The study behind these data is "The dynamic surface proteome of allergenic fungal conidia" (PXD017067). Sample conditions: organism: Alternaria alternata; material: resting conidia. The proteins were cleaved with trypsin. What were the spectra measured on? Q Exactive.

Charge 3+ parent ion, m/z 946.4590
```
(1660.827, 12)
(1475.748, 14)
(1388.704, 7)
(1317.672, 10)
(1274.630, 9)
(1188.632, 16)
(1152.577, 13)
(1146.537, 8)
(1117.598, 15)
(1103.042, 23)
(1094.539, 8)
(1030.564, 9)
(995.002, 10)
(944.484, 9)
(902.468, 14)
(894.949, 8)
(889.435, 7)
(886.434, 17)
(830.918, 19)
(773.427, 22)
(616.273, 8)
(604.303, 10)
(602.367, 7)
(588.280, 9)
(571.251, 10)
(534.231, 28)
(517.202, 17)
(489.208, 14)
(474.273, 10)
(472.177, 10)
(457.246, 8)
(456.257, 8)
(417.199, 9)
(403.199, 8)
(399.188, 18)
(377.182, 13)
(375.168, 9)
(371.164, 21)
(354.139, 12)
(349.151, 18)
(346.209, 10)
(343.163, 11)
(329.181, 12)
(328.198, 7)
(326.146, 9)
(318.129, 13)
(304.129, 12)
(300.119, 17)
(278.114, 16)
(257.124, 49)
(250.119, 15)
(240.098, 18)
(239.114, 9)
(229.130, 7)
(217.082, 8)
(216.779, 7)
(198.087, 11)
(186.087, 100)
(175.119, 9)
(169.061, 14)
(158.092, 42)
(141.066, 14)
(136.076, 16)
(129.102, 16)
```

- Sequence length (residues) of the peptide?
  Peptide length = 27 residues.

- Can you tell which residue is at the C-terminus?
  That is lysine (K).

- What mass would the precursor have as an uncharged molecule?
  2836.355 Da, from (m/z − 1.00728) × 3.

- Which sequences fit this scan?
  NAANYVSETVQGQSAEASKEGNKQQAK - 99%

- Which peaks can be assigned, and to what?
  346.209: y3
474.273: y4
602.367: y5
773.427: y7
902.468: y8
1030.564: y9
1117.598: y10
1188.632: y11
1317.672: y12
1388.704: y13
1475.748: y14
1660.827: y16
830.918: y16 2+
894.949: y17 2+
944.484: y18 2+
995.002: y19 2+
1103.042: y21 2+
1152.577: y22 2+
186.087: b2
257.124: b3
371.164: b4
534.231: b5
129.102: y1-H2O
328.198: y3-H2O
329.181: y3-NH3
456.257: y4-H2O
457.246: y4-NH3
886.434: y17-NH3 2+
1094.539: y21-NH3 2+
169.061: b2-NH3
239.114: b3-H2O
240.098: b3-NH3
354.139: b4-NH3
517.202: b5-NH3
616.273: b6-NH3
158.092: a2
229.130: a3
217.082: int. SE
250.119: int. NY-CO
278.114: int. NY
300.119: int. SET-H2O
318.129: int. SET
349.151: int. ANY
377.182: int. NYV
417.199: int. VSET
136.076: imm. Y

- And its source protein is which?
  Ras-related protein RSR1 (CC77DRAFT_1032527, A0A177DJC7, Alternaria alternata), residues 199 to 225; it is shared, with other genes numbering 1.